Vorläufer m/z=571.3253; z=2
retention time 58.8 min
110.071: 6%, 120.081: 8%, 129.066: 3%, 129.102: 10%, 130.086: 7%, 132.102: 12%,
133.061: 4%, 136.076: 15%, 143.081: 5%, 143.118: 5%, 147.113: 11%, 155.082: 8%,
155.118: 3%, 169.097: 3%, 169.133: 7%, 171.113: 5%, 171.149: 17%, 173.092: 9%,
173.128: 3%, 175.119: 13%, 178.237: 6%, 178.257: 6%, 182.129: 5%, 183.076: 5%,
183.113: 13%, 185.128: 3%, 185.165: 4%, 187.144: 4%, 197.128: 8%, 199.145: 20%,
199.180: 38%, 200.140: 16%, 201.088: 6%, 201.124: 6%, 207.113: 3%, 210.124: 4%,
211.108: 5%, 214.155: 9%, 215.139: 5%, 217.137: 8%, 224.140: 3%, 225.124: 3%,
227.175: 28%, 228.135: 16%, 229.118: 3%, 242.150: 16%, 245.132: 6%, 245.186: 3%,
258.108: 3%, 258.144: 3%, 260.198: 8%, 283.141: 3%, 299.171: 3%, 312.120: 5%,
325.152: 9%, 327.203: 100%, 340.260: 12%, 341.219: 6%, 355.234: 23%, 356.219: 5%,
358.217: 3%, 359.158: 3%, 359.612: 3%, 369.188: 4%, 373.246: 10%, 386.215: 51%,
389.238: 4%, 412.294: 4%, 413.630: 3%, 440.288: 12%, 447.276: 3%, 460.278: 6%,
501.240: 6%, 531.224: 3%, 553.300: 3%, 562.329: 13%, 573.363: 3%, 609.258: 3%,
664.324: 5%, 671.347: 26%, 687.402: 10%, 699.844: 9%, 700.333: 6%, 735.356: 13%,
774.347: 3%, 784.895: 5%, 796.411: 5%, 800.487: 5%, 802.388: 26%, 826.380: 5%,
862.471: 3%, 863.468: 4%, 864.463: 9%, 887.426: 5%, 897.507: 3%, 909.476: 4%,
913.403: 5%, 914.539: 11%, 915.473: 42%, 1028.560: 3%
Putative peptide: IILMVADPNR - 0.99
Chemical formula: C50H88N14O14S
Intensity explained: 27%
Backbone bonds with an ion: 7 of 9
Order taken from the database: V5-A6, P8-N9
Peak labels: 175.119 y1 | 199.180 a2 | 227.175 b2 | 340.260 b3 | 358.217 int. ILM | 369.188 y3-17 | 386.215 y3 | 501.240 y4 | 671.347 y6 | 802.388 y7 | 915.473 y8 | 1028.560 y9
Another precursor seems to contribute: QVNLNIAEIK [z=2] - 147.113 y1 | 228.135 b2 | 260.198 y2 | 389.238 y3 | 460.278 y4 | 573.363 y5 | 687.402 y6 | 800.487 y7

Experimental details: The sample is from Moorella thermoacetica ATCC 39073. Sample conditions: strain: ATCC 39073. Digestion of the proteins employed trypsin. The instrument was Orbitrap Fusion Lumos, and the fragmentation method was HCD.